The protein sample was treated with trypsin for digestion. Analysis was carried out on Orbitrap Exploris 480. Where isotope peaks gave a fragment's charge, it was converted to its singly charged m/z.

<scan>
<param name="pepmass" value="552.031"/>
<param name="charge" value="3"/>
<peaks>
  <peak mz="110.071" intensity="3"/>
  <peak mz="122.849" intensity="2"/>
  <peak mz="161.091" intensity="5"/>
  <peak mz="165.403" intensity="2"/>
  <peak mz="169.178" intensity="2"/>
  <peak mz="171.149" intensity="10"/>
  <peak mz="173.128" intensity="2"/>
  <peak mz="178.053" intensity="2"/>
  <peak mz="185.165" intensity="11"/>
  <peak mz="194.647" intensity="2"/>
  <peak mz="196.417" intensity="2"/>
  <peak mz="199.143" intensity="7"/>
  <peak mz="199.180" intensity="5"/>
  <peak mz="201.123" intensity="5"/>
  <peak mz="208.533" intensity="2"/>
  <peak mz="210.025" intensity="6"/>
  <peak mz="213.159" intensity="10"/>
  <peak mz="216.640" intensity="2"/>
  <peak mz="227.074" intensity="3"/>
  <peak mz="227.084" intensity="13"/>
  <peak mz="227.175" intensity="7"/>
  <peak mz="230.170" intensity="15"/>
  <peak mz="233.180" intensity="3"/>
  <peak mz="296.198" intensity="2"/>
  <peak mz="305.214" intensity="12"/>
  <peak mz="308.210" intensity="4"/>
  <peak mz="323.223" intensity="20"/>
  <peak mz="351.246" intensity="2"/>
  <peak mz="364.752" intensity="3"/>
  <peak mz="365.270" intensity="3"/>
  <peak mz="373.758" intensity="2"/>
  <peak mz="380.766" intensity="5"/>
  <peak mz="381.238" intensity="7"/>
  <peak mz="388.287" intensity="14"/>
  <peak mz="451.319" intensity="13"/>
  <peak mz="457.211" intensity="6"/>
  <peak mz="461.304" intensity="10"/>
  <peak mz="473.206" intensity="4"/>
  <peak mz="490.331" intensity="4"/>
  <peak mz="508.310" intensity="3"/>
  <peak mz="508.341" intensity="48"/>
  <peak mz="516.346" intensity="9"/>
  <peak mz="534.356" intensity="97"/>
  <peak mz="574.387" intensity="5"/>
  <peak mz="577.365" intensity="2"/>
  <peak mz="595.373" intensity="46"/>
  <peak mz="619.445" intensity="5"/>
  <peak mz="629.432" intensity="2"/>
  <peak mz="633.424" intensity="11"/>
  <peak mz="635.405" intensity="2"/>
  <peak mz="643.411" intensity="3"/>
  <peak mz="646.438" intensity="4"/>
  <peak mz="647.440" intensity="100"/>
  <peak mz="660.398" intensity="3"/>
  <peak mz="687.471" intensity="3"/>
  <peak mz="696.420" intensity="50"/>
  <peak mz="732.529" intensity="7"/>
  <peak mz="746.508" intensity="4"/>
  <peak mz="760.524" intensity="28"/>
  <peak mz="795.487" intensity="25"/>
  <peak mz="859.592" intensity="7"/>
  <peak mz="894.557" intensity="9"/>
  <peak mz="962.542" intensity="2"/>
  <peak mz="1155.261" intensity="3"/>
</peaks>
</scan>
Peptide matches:
1. TK[TMTpro]IIVVTSGK[TMTpro] (prob. 99%)
Molecular formula: C63[13C]14H138N14[15N]4O20 | Monoisotopic mass: 1653.0686 Da | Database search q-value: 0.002 | Precursor neutral mass: 1653.071 Da
Ions assigned: 171.15 is int. VV-CO; 173.13 is int. VT-CO; 185.17 is int. IV-CO; 199.14 is int. VV; 199.18 is int. II-CO; 201.12 is int. VT; 213.16 is int. IV; 227.18 is int. II; 305.21 is tag ion; 380.77 is b4++; 451.32 is y1; 490.33 is y2-H2O; 508.34 is y2; 516.35 is b2-H2O; 534.36 is b2; 577.37 is y3-H2O; 595.37 is y3; 619.45 is a3; 629.43 is b3-H2O; 647.44 is b3; 696.42 is y4; 732.53 is a4; 760.52 is b4; 795.49 is y5; 859.59 is b5; 894.56 is y6